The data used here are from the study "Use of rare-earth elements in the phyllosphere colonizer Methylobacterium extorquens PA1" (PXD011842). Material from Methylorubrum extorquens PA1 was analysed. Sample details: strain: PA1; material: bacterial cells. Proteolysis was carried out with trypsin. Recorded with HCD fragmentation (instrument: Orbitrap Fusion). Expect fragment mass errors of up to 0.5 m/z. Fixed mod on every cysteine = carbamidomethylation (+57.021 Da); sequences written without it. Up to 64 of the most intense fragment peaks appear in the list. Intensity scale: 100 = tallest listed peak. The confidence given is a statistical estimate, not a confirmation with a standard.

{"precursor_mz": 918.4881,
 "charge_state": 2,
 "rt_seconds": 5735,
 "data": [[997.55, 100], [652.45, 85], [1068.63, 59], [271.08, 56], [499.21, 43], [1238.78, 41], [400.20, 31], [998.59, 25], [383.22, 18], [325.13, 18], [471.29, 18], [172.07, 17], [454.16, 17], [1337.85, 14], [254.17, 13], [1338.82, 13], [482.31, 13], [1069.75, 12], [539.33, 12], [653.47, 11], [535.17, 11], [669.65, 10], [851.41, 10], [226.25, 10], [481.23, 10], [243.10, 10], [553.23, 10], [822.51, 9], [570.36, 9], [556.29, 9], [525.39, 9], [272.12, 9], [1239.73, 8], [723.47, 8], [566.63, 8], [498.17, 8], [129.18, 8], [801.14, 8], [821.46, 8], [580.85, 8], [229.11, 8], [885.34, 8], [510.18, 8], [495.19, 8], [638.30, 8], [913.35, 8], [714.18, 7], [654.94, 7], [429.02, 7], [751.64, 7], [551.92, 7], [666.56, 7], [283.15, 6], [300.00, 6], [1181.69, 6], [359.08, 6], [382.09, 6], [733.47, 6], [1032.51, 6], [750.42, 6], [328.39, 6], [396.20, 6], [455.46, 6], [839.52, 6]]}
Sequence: NGVEVVGLAPTFPGGFFK [very high]
Mods: none
Formula: C88H130N20O23
Intensity explained: 72%
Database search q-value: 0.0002
Protein match: SAM-dependent methyltransferase (BK022_17430, A0A1S1P4Z0)
Residues: 193-210
Organism: Methylorubrum extorquens
Precursor neutral mass: 1834.962 Da
What each peak is:
129.18 → y1-H2O
172.07 → b2
243.10 → a3
254.17 → b3-NH3
271.08 → b3
382.09 → b4-H2O
383.22 → b4-NH3
400.20 → b4
471.29 → a5
481.23 → b5-H2O or y4-NH3
482.31 → b5-NH3
498.17 → y4
499.21 → b5
535.17 → y10^2
570.36 → a6
638.30 → b7-NH3
652.45 → y6
653.47 → y6 isotope
669.65 → y13^2
750.42 → b8-H2O
751.64 → b8-NH3
821.46 → b9-H2O
822.51 → b9-NH3
839.52 → b9
997.55 → y9
998.59 → y9 isotope
1068.63 → y10
1069.75 → y10 isotope
1181.69 → y11
1238.78 → y12
1239.73 → y12 isotope
1337.85 → y13